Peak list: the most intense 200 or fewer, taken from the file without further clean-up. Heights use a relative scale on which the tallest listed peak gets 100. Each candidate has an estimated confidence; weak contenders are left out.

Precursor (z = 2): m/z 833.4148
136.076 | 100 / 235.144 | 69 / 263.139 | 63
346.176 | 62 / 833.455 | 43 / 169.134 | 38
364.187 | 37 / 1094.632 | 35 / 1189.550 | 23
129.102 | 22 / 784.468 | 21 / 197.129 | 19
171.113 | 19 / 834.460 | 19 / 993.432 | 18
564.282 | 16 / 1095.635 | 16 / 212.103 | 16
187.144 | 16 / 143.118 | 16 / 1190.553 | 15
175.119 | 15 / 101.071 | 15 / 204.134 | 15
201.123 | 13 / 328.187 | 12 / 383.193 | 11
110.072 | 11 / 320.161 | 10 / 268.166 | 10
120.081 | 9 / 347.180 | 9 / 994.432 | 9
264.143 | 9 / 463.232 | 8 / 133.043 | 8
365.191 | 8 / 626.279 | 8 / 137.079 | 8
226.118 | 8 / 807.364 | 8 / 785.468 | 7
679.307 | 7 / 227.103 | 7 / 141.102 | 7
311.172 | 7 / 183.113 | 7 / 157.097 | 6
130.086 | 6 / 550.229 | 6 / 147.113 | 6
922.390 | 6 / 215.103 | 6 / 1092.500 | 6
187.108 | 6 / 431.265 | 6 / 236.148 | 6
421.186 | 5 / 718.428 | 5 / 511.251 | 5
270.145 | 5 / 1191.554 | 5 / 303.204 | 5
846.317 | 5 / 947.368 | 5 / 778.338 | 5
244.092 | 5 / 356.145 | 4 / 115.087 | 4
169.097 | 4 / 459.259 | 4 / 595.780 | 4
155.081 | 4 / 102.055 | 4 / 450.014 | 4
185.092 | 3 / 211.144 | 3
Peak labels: -
Best candidate: not identified
Precursor neutral mass: 1664.815 Da

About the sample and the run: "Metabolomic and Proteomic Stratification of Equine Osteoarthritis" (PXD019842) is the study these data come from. Derived from Equus caballus. Sample details: material: synovial fluid; extract: native (no depletion). Enzyme used for proteolysis: trypsin. Measurements were performed with Q Exactive as the instrument.